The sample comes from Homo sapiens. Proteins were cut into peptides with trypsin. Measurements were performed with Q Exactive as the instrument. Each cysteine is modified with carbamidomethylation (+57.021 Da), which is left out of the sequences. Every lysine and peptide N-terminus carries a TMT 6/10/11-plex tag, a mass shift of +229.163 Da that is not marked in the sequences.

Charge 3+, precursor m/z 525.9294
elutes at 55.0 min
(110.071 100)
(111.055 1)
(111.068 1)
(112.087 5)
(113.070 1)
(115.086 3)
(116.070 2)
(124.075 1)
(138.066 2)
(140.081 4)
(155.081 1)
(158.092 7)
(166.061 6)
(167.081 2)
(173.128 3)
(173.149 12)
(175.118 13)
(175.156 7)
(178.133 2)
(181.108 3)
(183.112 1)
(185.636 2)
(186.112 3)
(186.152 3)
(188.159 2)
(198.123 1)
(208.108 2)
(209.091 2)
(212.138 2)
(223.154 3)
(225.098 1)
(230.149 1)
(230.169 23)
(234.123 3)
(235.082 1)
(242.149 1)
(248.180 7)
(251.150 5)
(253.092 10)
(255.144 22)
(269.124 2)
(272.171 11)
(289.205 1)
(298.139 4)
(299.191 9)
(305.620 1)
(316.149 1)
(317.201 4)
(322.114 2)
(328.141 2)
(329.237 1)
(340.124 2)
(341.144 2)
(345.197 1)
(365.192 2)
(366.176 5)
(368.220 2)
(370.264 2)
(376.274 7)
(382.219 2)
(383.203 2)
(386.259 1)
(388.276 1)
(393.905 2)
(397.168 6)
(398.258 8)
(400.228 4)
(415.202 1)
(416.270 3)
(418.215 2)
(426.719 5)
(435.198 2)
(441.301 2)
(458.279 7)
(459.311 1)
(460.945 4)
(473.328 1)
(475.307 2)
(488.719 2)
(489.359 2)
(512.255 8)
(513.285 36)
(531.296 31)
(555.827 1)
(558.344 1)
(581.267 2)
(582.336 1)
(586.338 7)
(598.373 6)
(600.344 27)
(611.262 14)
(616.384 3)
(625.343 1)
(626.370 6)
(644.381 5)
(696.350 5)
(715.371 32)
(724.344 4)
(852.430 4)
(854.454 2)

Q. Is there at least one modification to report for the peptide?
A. Yes. Modification(s): phosphorylation on S1.

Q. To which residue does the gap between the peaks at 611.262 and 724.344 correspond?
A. The spacing of 113.082 matches leucine or isoleucine (L/I), whose residue mass is 113.084.

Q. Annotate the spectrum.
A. 175.118 y1 +R, 272.171 y2 +P, 400.228 y3 +Q, 600.344 y5 +SI, 715.371 y6 +D, 852.430 y7 +H, 426.719 y7++, 397.168 b1 +S[Phospho], 611.262 b3 +VD, 724.344 b4 +I, 488.719 b6++ +HD, 158.092 y1-NH3, 255.144 y2-NH3, 383.203 y3-NH3, 582.336 y5-H2O, 398.258 b2-H3PO4, 513.285 b3-H3PO4, 626.370 b4-H3PO4, 382.219 b5-H3PO4++, 696.350 a4, 223.154 int IH-CO, 225.098 int HD-CO, 242.149 int IQ, 251.150 int IH, 253.092 int HD, 298.139 int DSI-H2O, 316.149 int DSI, 322.114 int HDS-H2O, 340.124 int HDS, 366.176 int DIH, 110.071 imm. H, 112.087 imm. R-NH3, 230.169 cleaved tag

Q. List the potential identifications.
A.
#1 S[Phospho]VDIHDSIQPR [firm, 99%]

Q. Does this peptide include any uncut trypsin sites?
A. None present.

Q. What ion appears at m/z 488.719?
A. It is b6++ at m/z 488.719: the first 6 residues (SVDIHD), charge 2+.

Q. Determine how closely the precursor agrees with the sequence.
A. We calculate m/z 525.9292, so the error is +0.4 ppm.

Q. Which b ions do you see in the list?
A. b1, b3, b4 and b6.